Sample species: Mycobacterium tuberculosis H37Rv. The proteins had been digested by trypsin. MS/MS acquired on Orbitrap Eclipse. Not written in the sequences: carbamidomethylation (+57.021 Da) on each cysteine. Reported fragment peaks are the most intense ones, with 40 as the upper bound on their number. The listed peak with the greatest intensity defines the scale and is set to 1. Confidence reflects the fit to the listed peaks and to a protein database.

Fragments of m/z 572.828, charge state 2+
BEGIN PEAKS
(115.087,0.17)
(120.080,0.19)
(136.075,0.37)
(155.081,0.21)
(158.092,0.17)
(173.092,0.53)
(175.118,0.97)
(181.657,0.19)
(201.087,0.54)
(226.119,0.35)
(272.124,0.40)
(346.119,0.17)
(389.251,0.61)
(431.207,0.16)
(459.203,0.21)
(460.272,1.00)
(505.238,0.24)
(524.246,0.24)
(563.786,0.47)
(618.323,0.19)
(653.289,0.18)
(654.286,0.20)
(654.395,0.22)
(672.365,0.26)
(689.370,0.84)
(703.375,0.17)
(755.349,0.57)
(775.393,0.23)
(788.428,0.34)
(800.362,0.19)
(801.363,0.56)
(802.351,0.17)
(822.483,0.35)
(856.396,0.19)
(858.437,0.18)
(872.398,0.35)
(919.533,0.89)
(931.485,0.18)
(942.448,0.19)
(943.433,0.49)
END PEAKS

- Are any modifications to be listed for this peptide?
  Nope.

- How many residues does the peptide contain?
  11 residues.

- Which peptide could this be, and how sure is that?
  1. PQPPAPTLAPR (99%)

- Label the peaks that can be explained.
  175.118,y1
654.395,y6
822.483,y8
919.533,y9
460.272,y9++
226.119,b2
689.370,b7
158.092,y1-NH3
Further peaks fit a co-eluting peptide: AEAAFEYADR [z=2] - b2 201.087, b3 272.124, y4 524.246, y5 653.289, y6 800.362